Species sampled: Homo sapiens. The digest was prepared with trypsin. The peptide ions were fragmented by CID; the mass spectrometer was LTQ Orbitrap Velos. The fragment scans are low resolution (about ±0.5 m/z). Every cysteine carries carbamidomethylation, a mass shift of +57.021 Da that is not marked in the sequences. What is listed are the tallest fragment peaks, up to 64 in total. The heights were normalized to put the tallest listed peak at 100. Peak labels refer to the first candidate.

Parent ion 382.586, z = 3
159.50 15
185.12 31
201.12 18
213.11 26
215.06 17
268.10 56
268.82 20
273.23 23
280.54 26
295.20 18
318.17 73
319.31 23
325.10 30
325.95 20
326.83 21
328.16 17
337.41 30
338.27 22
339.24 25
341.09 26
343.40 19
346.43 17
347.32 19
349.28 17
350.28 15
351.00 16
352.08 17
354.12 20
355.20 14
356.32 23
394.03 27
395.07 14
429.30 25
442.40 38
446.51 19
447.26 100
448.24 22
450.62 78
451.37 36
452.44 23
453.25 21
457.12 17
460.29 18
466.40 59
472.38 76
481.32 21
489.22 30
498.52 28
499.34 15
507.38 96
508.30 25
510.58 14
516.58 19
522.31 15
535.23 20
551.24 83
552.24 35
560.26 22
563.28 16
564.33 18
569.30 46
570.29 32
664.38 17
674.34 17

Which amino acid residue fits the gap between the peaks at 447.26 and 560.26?
The step is 113.00; leucine or isoleucine (L/I) has residue mass 113.08 and matches it.

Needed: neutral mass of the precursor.
Take the m/z, subtract 1.00728, multiply what remains by 3, and you get 1144.736 Da.

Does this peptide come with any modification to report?
Yes, this peptide carries a SILAC label on K1 and a heavy SILAC label on R9.

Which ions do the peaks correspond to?
  318.17 y2 +HR(+6)
  447.26 y3 +E
  560.26 y4 +I
  674.34 y5 +N
  450.62 y7^2+ +LL
  507.38 y8^2+ +I
  472.38 b4
  448.24 y3 isotope

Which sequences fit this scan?
K(+4)ILLNIEHR(+6) (99%)

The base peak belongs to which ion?
The peak at m/z 447.26 comes from y3, that is, the last 3 residues (EHR), charge 1+.

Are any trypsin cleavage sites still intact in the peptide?
Missed sites: 0.

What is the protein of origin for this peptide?
Serine/threonine-protein kinase mTOR (MTOR, P42345), residues 2258 to 2266.